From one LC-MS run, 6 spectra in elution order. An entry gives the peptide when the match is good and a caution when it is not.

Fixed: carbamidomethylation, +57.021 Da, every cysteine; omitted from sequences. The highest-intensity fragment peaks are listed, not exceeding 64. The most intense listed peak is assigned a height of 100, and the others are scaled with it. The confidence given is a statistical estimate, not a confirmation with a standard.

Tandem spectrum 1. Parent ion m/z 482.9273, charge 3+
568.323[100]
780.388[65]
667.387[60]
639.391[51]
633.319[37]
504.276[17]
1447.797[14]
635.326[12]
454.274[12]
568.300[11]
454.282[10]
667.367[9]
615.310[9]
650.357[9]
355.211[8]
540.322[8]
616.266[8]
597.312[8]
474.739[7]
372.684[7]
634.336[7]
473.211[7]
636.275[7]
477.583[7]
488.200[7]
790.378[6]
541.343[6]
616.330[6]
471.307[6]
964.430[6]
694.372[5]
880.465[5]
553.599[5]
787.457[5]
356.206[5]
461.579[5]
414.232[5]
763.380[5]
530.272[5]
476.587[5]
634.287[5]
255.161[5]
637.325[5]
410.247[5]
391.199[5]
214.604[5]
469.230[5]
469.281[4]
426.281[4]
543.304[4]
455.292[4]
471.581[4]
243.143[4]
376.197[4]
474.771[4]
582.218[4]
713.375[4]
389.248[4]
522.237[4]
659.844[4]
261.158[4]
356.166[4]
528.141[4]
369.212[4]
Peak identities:
m/z 261.158: y2
m/z 389.248: y3
m/z 504.276: y4
m/z 633.319: y5
m/z 780.388: y6
m/z 597.312: y10^2
m/z 355.211: b3
m/z 454.274: b4
m/z 568.323: b5
m/z 667.387: b6
m/z 243.143: y2-H2O
m/z 615.310: y5-H2O
m/z 637.325: y11-NH3^2
m/z 650.357: b6-NH3
m/z 426.281: a4
m/z 540.322: a5
m/z 639.391: a6
m/z 414.232: internal TVNV
Possible peptides: {"RPTVNVFEN[Deamidated]KNK": "confident"}
Modifications: deamidation on N9 | Precursor error: -1.8 ppm | Neutral mass: 1445.760 Da

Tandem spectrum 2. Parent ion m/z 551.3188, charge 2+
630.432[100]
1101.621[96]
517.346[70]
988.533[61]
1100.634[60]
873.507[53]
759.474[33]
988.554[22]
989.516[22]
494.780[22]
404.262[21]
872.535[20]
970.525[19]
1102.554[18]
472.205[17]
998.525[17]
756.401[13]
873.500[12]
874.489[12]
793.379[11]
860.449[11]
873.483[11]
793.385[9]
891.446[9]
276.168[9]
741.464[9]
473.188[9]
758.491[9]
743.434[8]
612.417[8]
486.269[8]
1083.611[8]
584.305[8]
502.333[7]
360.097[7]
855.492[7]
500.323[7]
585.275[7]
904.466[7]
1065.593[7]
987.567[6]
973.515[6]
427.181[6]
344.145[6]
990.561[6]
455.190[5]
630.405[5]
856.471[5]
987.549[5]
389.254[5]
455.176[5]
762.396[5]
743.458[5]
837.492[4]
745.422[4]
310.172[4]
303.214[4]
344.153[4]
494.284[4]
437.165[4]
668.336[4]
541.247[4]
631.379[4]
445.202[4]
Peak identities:
m/z 303.214: y2
m/z 404.262: y3
m/z 517.346: y4
m/z 630.432: y5
m/z 758.491: y6
m/z 873.507: y7
m/z 988.533: y8
m/z 494.780: y8^2
m/z 344.145: b3
m/z 472.205: b4
m/z 500.323: y4-NH3
m/z 612.417: y5-H2O
m/z 741.464: y6-NH3
m/z 970.525: y8-H2O
m/z 486.269: y8-NH3^2
m/z 455.176: b4-NH3
m/z 1101.621: prec
Possible peptides: {"IDN[Deamidated]QIITRK": "possible", "IDNQ[Deamidated]IITRK": "possible"}
Too few site-determining ions to place the modification firmly.
Neutral mass: 1100.623 Da

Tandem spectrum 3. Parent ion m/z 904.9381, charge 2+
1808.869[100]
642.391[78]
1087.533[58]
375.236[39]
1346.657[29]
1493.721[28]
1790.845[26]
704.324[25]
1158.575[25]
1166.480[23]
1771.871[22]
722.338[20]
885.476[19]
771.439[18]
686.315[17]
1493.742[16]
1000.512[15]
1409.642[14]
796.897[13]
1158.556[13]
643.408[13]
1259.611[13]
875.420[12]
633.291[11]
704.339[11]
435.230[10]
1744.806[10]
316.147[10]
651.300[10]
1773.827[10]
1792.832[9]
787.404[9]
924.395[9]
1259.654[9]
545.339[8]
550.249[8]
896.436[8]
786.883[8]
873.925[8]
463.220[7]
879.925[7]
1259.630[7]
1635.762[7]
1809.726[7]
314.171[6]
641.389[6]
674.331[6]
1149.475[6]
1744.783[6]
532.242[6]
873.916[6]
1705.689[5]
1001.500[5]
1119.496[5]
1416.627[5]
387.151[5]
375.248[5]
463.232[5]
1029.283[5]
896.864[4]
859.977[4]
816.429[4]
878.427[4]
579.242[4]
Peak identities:
m/z 375.236: y3
m/z 545.339: y5
m/z 642.391: y6
m/z 771.439: y7
m/z 885.476: y8
m/z 1000.512: y9
m/z 1087.533: y10
m/z 1158.575: y11
m/z 1259.630: y12
m/z 1346.657: y13
m/z 1493.721: y14
m/z 796.897: y15^2
m/z 316.147: b3
m/z 463.220: b4
m/z 550.249: b5
m/z 651.300: b6
m/z 722.338: b7
m/z 924.395: b9
m/z 532.242: b5-H2O
m/z 633.291: b6-H2O
m/z 704.324: b7-H2O
m/z 1149.475: b11-H2O
m/z 1416.627: b14-H2O
m/z 896.436: prec-NH3^2
m/z 1808.869: prec
Possible peptides: {"SEVFSTASDNQ[Deamidated]PAVSIR": "confident"}
Modifications: deamidation on Q11 | Precursor error: +1.6 ppm | Species: Chryseobacterium nematophagum | Neutral mass: 1807.862 Da

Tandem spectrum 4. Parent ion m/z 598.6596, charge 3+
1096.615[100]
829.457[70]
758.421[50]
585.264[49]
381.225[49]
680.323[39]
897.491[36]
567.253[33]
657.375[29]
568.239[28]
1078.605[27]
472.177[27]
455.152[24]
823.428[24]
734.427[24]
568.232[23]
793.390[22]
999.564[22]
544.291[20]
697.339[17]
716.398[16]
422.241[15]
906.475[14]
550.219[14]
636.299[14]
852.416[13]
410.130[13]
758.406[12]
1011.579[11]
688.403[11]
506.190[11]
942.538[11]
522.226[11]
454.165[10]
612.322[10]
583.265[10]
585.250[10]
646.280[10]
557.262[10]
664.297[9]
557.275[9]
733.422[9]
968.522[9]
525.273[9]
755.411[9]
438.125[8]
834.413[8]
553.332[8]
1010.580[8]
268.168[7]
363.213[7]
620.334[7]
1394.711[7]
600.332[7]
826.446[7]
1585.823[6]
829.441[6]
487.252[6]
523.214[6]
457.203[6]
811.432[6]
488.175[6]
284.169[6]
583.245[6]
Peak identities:
m/z 284.169: y2
m/z 381.225: y3
m/z 544.291: y4
m/z 657.375: y5
m/z 758.421: y6
m/z 829.457: y7
m/z 942.538: y8
m/z 999.564: y9
m/z 1096.615: y10
m/z 472.177: b4
m/z 585.264: b5
m/z 852.416: b8
m/z 363.213: y3-H2O
m/z 1078.605: y10-H2O
m/z 454.165: b4-H2O
m/z 455.152: b4-NH3
m/z 567.253: b5-H2O
m/z 568.239: b5-NH3
m/z 834.413: b8-H2O
m/z 268.168: internal IPG
m/z 457.203: internal N[Deamidated]NNL
m/z 553.332: internal PGIATL
Possible peptides: {"QN[Deamidated]NNLIPGIATLYPHK": "unlikely", "QNN[Deamidated]NLIPGIATLYPHK": "unlikely", "Q[Deamidated]NNNLIPGIATLYPHK": "unlikely", "QNNN[Deamidated]LIPGIATLYPHK": "unlikely"}
Too few site-determining ions to place the modification firmly.
Species: Chryseobacterium nematophagum | Neutral mass: 1792.957 Da

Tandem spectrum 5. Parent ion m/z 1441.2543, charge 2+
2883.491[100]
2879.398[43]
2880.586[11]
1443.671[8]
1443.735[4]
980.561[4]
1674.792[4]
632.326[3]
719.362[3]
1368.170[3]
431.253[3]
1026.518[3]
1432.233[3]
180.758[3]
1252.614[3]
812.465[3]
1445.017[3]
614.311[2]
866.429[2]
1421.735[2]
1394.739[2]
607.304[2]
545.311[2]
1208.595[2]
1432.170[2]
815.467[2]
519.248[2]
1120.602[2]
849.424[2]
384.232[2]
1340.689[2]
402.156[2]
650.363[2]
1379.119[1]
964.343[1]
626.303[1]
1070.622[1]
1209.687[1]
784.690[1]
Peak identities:
m/z 431.253: y4
m/z 545.311: y5
m/z 812.465: y8
m/z 519.248: b4
m/z 632.326: b5
m/z 866.429: b7
m/z 1394.739: b13
m/z 980.561: y10-NH3
m/z 614.311: b5-H2O
m/z 1026.518: b19-NH3^2
m/z 1432.233: prec-NH3^2
Possible peptides: {"LEEFIFSGTISGIYDPNGKAPVNINGK with an M+1 precursor": "likely", "LEEFIFSGTISGIYDPN[Deamidated]GKAPVNINGK": "unlikely"}
Either deamidation, or the instrument picked a heavier isotope.
Neutral mass: 2880.494 Da (M+1 peak)

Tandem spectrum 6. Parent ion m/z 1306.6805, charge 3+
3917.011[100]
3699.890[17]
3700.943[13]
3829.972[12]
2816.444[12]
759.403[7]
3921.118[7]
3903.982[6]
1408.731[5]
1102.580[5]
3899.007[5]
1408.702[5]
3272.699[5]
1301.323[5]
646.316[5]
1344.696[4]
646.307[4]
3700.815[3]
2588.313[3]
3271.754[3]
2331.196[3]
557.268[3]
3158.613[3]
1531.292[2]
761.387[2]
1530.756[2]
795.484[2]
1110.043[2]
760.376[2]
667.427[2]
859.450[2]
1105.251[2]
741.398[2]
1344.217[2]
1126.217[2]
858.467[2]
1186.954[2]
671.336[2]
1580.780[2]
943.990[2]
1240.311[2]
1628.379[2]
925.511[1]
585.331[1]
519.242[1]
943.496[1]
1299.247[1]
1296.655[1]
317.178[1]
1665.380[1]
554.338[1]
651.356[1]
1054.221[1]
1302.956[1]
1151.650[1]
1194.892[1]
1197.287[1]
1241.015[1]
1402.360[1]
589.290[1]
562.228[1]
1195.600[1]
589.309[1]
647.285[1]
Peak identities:
m/z 317.178: y3
m/z 589.290: y6
m/z 646.316: y7
m/z 759.403: y8
m/z 858.467: y9
m/z 1102.580: y11
m/z 943.990: y18^2
m/z 554.338: b5
m/z 667.427: b6
m/z 795.484: b7
m/z 1151.650: b10
m/z 2331.196: b20
m/z 2588.313: b22
m/z 1344.217: b23^2
m/z 2816.444: b24
m/z 1408.702: b24^2
m/z 1530.756: b26^2
m/z 3272.699: b28
m/z 1665.380: b29^2
m/z 3700.943: b33
m/z 741.398: y8-H2O
Possible peptides: {"RVLNALQQ[Deamidated]NIANYEQQFGEIKEVEPFVLGASNVQA": "possible", "RVLNALQQN[Deamidated]IANYEQQFGEIKEVEPFVLGASNVQA": "unlikely"}
Too few site-determining ions to place the modification firmly.
Neutral mass: 3917.020 Da

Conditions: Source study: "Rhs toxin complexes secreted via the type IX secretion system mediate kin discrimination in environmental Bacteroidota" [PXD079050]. The sample analysed here came from Chryseobacterium nematophagum. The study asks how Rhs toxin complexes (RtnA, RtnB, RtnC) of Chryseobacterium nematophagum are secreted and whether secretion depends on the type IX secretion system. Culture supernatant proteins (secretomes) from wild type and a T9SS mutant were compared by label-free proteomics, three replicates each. Conditions of this sample: material: culture supernatant (secreted proteins); genotype: wild type; time: overnight culture; extract: TCA precipitation. Protein cleavage by trypsin. Which instrument? timsTOF HT.